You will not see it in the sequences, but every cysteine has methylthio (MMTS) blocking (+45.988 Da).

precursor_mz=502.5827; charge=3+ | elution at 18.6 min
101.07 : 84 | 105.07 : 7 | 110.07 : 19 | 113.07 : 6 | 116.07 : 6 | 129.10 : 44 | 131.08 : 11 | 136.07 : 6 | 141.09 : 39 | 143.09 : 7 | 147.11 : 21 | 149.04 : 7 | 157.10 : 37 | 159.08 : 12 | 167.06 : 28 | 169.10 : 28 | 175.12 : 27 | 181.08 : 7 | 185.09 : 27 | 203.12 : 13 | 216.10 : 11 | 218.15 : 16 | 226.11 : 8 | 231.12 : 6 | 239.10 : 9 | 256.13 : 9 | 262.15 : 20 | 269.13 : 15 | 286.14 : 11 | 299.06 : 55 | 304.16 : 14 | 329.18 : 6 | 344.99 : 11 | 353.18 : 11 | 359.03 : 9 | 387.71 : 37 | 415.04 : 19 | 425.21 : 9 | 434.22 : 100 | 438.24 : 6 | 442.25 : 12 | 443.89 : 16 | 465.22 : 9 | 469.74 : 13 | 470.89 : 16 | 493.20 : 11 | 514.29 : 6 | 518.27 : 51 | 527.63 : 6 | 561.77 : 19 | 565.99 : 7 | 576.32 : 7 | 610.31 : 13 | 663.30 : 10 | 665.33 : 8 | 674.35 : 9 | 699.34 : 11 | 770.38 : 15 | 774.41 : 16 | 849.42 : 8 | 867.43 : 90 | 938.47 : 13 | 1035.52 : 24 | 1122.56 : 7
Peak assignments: 147.11 (y1+) | 442.25 (y4+) | 699.34 (y6+) | 770.38 (y7+) | 867.43 (y8+) | 434.22 (y8++) | 938.47 (y9+) | 469.74 (y9++) | 1035.52 (y10+) | 518.27 (y10++) | 1122.56 (y11+) | 610.31 (y12++) | 674.35 (y13++) | 159.08 (b2+) | 116.07 (y2-NH3++) | 425.21 (y4-NH3+) | 849.42 (y8-H2O+) | 665.33 (y13-H2O++) | 269.13 (b3-H2O+) | 131.08 (a2+) | 256.13 (internal SPA) | 353.18 (internal PSPA) | 101.07 (imm Q) | 110.07 (imm H)
Possible identities:
* ASQPSPAPAEQHGTK (99%)
Modified residues: none | Formula: C63H100N20O23 | Calculated monoisotopic mass: 1504.7270 Da | Mass error: -0.5 ppm | Matched intensity: 47% | From protein: Long-chain specific acyl-CoA dehydrogenase, mitochondrial (RCJMB04_19o8, Q5ZJ93) | Position in protein: 21-35 | Residues whose order the peaks leave open: A1-S2, E10-Q11, H12-T14

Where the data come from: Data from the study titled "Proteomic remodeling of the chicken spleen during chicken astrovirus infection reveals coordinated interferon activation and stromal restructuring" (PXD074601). In terms of species, the sample is from Gallus gallus. Conditions of this sample: strain: specific-pathogen-free White Leghorn; material: spleen; time: 4 days post-infection. The peptides result from digestion with trypsin. The mass spectrometer was Q Exactive.